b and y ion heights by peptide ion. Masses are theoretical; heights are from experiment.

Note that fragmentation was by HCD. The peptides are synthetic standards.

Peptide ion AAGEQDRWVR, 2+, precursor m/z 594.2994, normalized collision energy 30
143.081  26 b2
175.119  100 y1
200.103  6 b3
274.187  7 y2
329.146  12 b4
430.230  34 y6++
460.267  20 y3
523.262  19 y8++
558.781  20 y9++
572.231  29 b6
616.368  45 y4
728.332  15 b7
914.411  15 b8
1013.480  66 b9

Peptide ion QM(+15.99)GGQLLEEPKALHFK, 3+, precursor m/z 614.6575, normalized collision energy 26
147.113  9 y1
276.101  7 b2
294.181  16 y2
390.144  9 b4
420.758  23 y7++
431.240  2 y3
485.279  8 y8++
549.801  18 y9++
606.343  51 y10++
631.287  6 b6
662.885  40 y11++
726.914  10 y12++
755.425  16 y13++
783.936  100 y14++
840.509  22 y7
848.430  6 b15++
857.453  9 y15++
969.552  7 y8
1098.594  11 y9
1211.678  2 y10

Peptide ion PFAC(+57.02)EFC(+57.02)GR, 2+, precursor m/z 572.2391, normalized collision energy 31
175.119  3 y1
232.140  3 y2
245.128  31 b2
316.166  12 b3
392.171  5 y3
414.660  3 y6++
476.196  3 b4
523.713  4 y8++
539.240  15 y4
668.282  15 y5
828.313  38 y6
899.350  100 y7
1046.418  48 y8

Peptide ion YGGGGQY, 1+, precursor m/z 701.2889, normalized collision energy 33
182.081  18 y1
221.092  49 b2
278.114  52 b3
310.140  54 y2
335.135  68 b4
367.161  17 y3
392.156  57 b5
424.183  8 y4
481.204  15 y5
520.215  100 b6
538.226  40 y6

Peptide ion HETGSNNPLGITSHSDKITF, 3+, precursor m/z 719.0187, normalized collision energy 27
166.086  14 y1
267.109  43 b2
267.134  54 y2
368.156  6 b3
370.652  41 b7++
380.218  2 y3
419.178  36 b8++
424.219  9 y7++
425.178  4 b4
467.735  6 y8++
475.720  14 b9++
504.231  18 b10++
508.313  3 y4
512.210  3 b5
518.259  9 y9++
560.773  5 b11++
574.801  4 y10++
603.312  10 y11++
611.297  8 b12++
623.340  3 y5
626.253  12 b6
659.854  3 y12++
708.380  10 y13++
710.372  15 y6
740.296  100 b7
766.858  3 b15++
822.423  3 y15++
824.372  12 b16++
847.431  13 y7
888.419  33 b17++
894.450  4 y17++
934.463  13 y8
944.961  58 b18++
950.433  10 b9
995.485  5 b19++
1007.454  22 b10
1009.495  13 y19++
1035.510  23 y9
1120.538  10 b11
1148.595  5 y10
1205.616  31 y11
1221.586  3 b12
1318.700  4 y12
1415.753  7 y13

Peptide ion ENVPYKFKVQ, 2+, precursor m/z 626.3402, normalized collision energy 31
147.076  23 y1
244.093  100 b2
246.145  14 y2
343.161  18 b3
374.240  9 y3
455.263  50 y7++
504.797  18 y8++
521.308  14 y4
561.819  18 y9++
649.403  9 y5
812.466  9 y6
909.519  82 y7
1105.604  5 b9

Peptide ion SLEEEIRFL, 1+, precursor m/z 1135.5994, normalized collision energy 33
201.123  20 b2
279.170  12 y2
330.166  23 b3
435.271  25 y3
459.209  32 b4
548.355  100 y4
588.251  50 b5
677.398  44 y5
701.335  15 b6
806.441  58 y6
857.436  68 b7
1004.505  13 b8

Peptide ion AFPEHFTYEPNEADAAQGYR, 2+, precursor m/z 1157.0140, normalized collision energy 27
175.119  2 y1
445.208  1 b4
523.262  1 y4
582.267  11 b5
665.337  15 y6
729.336  16 b6
780.363  1 y7
830.383  8 b7
851.401  4 y8
934.914  25 y16++
993.446  8 b8
1047.961  100 y18++
1094.486  2 y10
1121.495  2 y19++
1122.489  21 b9
1191.539  46 y11
1320.582  19 y12
1483.645  15 y13
1584.693  25 y14
1648.691  4 b14
1731.761  18 y15
1868.820  1 y16

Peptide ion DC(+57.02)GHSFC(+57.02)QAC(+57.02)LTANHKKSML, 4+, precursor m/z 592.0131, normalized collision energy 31
132.102  22 y1
263.142  6 y2
276.065  14 b2
352.626  6 b6++
432.642  27 b7++
434.893  14 y11+++
458.572  4 y12+++
464.755  8 y8++
470.145  10 b4
478.269  14 y4
496.671  14 b8++
515.279  41 y9++
532.190  14 b9++
557.177  12 b5
571.821  57 y10++
606.364  10 y5
651.836  100 y11++
687.355  88 y12++
697.329  16 y18+++
704.246  24 b6
751.384  16 y13++
831.400  12 y14++
857.466  8 y7
864.276  20 b7
928.503  4 y8
992.335  6 b8
1029.551  16 y9
1063.372  6 b9

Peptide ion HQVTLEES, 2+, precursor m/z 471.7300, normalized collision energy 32
106.050  91 y1
233.624  6 b4++
235.092  9 y2
266.125  100 b2
365.193  60 b3
466.241  60 b4
579.325  75 b5
708.367  91 b6
837.410  17 b7

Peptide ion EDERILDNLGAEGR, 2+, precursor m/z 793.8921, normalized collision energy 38
175.119  16 y1
232.140  44 y2
245.077  7 b2
361.183  4 y3
374.119  1 b3
432.220  3 y4
489.242  13 y5
530.221  10 b4
602.326  8 y6
607.336  16 y11++
643.305  2 b5
671.857  100 y12++
716.369  57 y7
729.371  5 y13++
756.389  3 b6
831.396  18 y8
871.416  23 b7
944.480  22 y9
985.458  8 b8
1057.564  16 y10
1098.543  2 b9
1155.564  3 b10
1226.601  3 b11
1355.644  3 b12
1412.665  1 b13

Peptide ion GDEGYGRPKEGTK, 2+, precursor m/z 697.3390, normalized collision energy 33
147.113  12 y1
173.056  12 b2
302.098  6 b3
305.182  29 y3
434.225  12 y4
546.793  24 y10++
611.315  100 y11++
659.372  18 y6
735.306  12 b7
872.495  18 y8
960.453  12 b9
1089.496  12 b10
1092.580  12 y10
1146.517  12 b11
1247.565  6 b12

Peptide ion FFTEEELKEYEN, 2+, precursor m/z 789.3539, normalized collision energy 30
133.061  100 y1
262.103  19 y2
295.144  85 b2
396.192  26 b3
425.167  12 y3
525.234  7 b4
654.277  5 b5
682.304  52 y5
783.320  10 b6
795.388  28 y6
924.431  28 y7
1053.474  26 y8
1153.541  23 b9
1182.516  20 y9
1283.564  42 y10
1316.604  12 b10

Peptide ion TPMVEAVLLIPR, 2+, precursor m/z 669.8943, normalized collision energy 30
175.119  4 y1
199.108  18 b2
272.172  28 y2
330.148  28 b3
385.256  19 y3
429.217  22 b4
498.340  21 y4
558.259  10 b5
611.424  36 y5
619.370  27 y11++
629.296  12 b6
710.492  32 y6
728.365  6 b7
781.529  49 y7
841.449  4 b8
910.572  100 y8
954.533  3 b9
1009.640  52 y9
1067.617  2 b10
1140.681  34 y10
1237.734  1 y11